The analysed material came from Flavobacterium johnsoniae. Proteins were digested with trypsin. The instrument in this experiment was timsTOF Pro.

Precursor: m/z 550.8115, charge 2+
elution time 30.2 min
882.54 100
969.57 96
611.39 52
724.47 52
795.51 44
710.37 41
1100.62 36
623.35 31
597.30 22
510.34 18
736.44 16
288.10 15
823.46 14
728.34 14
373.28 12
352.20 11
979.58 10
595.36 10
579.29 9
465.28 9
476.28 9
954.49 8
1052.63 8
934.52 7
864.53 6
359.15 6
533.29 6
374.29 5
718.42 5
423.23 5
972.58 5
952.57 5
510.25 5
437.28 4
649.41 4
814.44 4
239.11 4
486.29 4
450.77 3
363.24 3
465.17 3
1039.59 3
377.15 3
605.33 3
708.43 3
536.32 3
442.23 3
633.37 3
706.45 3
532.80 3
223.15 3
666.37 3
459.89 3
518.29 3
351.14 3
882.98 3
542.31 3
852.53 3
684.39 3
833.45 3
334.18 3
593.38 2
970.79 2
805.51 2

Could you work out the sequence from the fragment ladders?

The precursor at m/z 550.8115 with charge 2+ has a neutral mass of 1099.608 Da.

From a start of water plus a proton (19.018), the y ions read from the C-terminal end:
y ion 373.28: +354.26 = a gap, left open
y ion 510.34: +137.06 = H
y ion 611.39: +101.05 = T
y ion 724.47: +113.08 = L/I
y ion 795.51: +71.04 = A
y ion 882.54: +87.03 = S
y ion 969.57: +87.03 = S
Last y ion to MH+: 131.05 = M

With a proton (1.007) as the starting point, the b ladder from the N-terminus reads:
b ion 377.15: +376.14 = a gap, left open
b ion 728.34: +351.19 = a gap, left open
b ion 954.49: +226.15 = a mass that would fit L/I + L/I
Going from the last b ion to the whole peptide (MH+ minus water): 128.12 = K

That gives MSSALTH(226.15 Da)K; these steps do not settle the rest. Leu and Ile weigh the same, so both are written L.

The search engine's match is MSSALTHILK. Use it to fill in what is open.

IL weighs 226.168, for the gap of 226.15.
Total: 1099.606 Da calculated, 1099.608 Da from the precursor.

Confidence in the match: 0.99
Peak annotations:
* 373.28 = y3 +ILK
* 510.34 = y4 +H
* 611.39 = y5 +T
* 724.47 = y6 +L
* 795.51 = y7 +A
* 882.54 = y8 +S
* 969.57 = y9 +S
* 377.15 = b4
* 728.34 = b7 +LTH
* 954.49 = b9 +IL
* 593.38 = y5-H2O
* 706.45 = y6-H2O
* 864.53 = y8-H2O
* 476.28 = y9-H2O 2+
* 288.10 = b3-H2O
* 1100.62 = p
* 239.11 = internal TH
* 334.18 = internal LTH-H2O
* 352.20 = internal LTH
* 465.28 = internal LTHI